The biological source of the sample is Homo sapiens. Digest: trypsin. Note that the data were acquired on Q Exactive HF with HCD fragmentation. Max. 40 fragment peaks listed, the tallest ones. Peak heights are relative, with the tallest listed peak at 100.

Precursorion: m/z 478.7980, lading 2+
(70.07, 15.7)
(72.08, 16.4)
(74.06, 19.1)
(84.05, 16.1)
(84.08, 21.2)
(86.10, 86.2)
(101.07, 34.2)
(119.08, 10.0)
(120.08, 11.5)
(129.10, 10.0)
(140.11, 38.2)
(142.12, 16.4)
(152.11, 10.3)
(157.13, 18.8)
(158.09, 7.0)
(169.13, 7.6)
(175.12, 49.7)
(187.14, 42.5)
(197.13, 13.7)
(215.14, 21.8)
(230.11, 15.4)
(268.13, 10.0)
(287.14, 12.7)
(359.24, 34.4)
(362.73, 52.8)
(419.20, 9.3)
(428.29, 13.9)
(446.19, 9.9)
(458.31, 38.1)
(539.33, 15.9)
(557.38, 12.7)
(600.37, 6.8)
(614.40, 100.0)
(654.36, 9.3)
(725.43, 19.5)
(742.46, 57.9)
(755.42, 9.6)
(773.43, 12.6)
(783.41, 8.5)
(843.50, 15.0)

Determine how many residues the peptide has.
8 residues.

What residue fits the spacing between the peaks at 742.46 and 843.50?
The distance between the peaks is 101.04, which fits the residue mass of threonine (T), 101.05.

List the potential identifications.
LTQGVVK(prop)R
Posterior probability: 0.90

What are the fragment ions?
72.08  imm V
74.06  imm T
84.05  imm Q-NH3
86.10  imm L/I
101.07  imm Q
158.09  y1-NH3
175.12  y1
187.14  a2
197.13  b2-H2O
215.14  b2
230.11  internal TQ
359.24  y2
458.31  y3
557.38  y4
614.40  y5
725.43  y6-NH3
742.46  y6
843.50  y7

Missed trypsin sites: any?
Missed sites: 0.